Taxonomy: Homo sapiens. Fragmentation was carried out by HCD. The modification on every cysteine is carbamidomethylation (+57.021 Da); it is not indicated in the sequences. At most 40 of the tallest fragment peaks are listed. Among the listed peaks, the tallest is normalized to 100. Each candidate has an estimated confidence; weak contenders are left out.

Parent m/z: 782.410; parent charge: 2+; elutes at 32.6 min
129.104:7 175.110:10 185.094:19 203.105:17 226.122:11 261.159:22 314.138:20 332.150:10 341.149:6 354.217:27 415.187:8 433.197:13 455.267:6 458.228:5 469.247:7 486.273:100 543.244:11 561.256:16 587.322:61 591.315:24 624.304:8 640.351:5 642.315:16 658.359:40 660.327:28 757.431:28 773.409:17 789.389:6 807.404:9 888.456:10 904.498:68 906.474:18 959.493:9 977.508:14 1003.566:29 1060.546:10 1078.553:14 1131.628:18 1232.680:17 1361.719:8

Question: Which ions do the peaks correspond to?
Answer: 261.159 (y2), 486.273 (y4), 587.322 (y5), 658.359 (y6), 757.431 (y7), 904.498 (y8), 1003.566 (y9), 1131.628 (y10), 1232.680 (y11), 1361.719 (y12), 203.105 (b2), 332.150 (b3), 433.197 (b4), 561.256 (b5), 660.327 (b6), 807.404 (b7), 906.474 (b8), 977.508 (b9), 1078.553 (b10), 469.247 (y4-17), 640.351 (y6-18), 185.094 (b2-18), 314.138 (b3-18), 415.187 (b4-18), 543.244 (b5-18), 642.315 (b6-18), 789.389 (b7-18), 888.456 (b8-18), 959.493 (b9-18), 1060.546 (b10-18), 175.110 (a2), 773.409 (parent-18^2), 226.122 (internal PQ), 354.217 (internal PQK), 455.267 (internal TPQK), 458.228 (internal ETQV)

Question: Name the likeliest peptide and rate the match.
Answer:
#1 TTETQVFVATPQKN 0.99

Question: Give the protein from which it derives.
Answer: Histidine--tRNA ligase, mitochondrial (HARS2, P49590), residues 407 to 420.

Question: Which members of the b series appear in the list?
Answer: b2, b3, b4, b5, b6, b7, b8, b9 and b10.